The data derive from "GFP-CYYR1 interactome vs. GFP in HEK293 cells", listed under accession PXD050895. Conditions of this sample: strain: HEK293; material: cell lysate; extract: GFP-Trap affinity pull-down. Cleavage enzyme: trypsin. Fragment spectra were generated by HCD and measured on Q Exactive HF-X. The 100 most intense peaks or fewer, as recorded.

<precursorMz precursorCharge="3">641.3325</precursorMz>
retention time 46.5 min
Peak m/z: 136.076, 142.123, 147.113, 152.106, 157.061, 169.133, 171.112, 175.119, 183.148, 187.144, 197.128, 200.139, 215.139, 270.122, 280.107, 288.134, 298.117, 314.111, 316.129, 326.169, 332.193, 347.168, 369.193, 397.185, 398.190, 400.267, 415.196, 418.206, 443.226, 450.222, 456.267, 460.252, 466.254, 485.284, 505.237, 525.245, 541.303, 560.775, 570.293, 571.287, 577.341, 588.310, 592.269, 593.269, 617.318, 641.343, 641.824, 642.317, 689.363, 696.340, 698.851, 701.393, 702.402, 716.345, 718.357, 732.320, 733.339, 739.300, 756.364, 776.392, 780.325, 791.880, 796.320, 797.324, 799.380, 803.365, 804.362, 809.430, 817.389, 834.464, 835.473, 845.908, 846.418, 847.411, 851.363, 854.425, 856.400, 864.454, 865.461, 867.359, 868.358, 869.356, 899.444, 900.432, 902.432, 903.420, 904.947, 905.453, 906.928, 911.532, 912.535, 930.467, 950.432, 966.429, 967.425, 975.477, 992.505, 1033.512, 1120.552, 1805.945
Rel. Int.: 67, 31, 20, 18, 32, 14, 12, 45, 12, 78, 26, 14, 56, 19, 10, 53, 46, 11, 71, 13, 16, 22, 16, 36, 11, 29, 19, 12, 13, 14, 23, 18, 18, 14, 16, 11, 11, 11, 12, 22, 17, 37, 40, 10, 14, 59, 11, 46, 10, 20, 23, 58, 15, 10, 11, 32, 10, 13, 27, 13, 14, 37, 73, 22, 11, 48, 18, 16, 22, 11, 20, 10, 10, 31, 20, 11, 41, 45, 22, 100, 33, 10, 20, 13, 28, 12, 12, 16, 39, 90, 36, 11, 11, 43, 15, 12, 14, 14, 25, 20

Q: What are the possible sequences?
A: LTEDKETLQYLQQNAK
How sure: secure, 99%

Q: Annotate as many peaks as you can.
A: 136.08 = imm. Y | 147.11 = y1 | 187.14 = a2 | 197.13 = b2-H2O | 200.14 = y2-H2O | 215.14 = b2 | 326.17 = b3-H2O | 332.19 = y3 | 443.23 = y4-NH3 | 460.25 = y4 | 571.29 = y5-NH3 | 588.31 = y5 | 701.39 = y6 | 702.40 = y6 iso1 | 716.35 = b6 | 799.38 = b7-H2O | 817.39 = b7 | 845.91 = y14-NH3²⁺ | 854.43 = y14²⁺ | 864.45 = y7 | 865.46 = y7 iso1 | 904.95 = y15²⁺ | 905.45 = y15²⁺ iso1 | 930.47 = b8 | 975.48 = y8-NH3 | 992.51 = y8

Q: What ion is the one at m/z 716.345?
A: Peak at m/z 716.345, assigned b6: the first 6 residues (LTEDKE), charge 1+.

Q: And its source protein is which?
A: Gamma-tubulin complex component 2 (TUBGCP2, Q9BSJ2), residues 88 to 103.

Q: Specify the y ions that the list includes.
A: y1, y3, y4, y5, y6, y7, y8, y14 and y15.